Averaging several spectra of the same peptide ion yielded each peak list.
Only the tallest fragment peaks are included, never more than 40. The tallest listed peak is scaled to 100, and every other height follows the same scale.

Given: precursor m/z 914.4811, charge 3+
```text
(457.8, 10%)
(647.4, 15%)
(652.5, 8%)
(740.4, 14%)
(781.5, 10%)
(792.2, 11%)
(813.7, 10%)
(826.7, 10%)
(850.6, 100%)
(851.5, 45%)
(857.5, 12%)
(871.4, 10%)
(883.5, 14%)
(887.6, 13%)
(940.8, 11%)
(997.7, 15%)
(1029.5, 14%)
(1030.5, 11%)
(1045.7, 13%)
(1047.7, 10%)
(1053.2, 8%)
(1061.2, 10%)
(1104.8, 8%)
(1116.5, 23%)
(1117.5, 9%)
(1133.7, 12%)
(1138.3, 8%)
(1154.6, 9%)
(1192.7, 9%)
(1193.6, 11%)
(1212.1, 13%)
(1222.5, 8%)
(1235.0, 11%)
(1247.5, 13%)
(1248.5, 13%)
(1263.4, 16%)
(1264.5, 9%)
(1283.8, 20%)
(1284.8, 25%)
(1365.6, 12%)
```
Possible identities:
* DLKPVVEMGPDALIM[+15.9949]SDPGLIM[+15.9949]LVR (confidence 0.60)
* DLKPVVEM[+15.9949]GPDALIMSDPGLIM[+15.9949]LVR (confidence 0.40)
Positional isomers that this scan does not fully resolve.
Protein match: tRNA hydroxylation protein P (trhP, P76403)
Taxon: Escherichia coli
Assigned peaks (first sequence):
```text
(457.8, 10%) [y8++]
(647.4, 15%) [y5]
(652.5, 8%) [none]
(740.4, 14%) [none]
(781.5, 10%) [none]
(792.2, 11%) [none]
(813.7, 10%) [none]
(826.7, 10%) [none]
(850.6, 100%) [none]
(851.5, 45%) [none]
(857.5, 12%) [none]
(871.4, 10%) [none]
(883.5, 14%) [none]
(887.6, 13%) [none]
(940.8, 11%) [none]
(997.7, 15%) [none]
(1029.5, 14%) [y9]
(1030.5, 11%) [y9 isotope]
(1045.7, 13%) [y19++]
(1047.7, 10%) [none]
(1053.2, 8%) [none]
(1061.2, 10%) [none]
(1104.8, 8%) [b21++]
(1116.5, 23%) [y10]
(1117.5, 9%) [y10 isotope]
(1133.7, 12%) [none]
(1138.3, 8%) [none]
(1154.6, 9%) [none]
(1192.7, 9%) [none]
(1193.6, 11%) [y22++]
(1212.1, 13%) [none]
(1222.5, 8%) [none]
(1235.0, 11%) [b23++]
(1247.5, 13%) [none]
(1248.5, 13%) [none]
(1263.4, 16%) [none]
(1264.5, 9%) [none]
(1283.8, 20%) [none]
(1284.8, 25%) [none]
(1365.6, 12%) [b13]
```

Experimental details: Sample organism: Escherichia coli. The fragments were produced by CID. Fragment masses are of low resolution, good to about 0.5 m/z.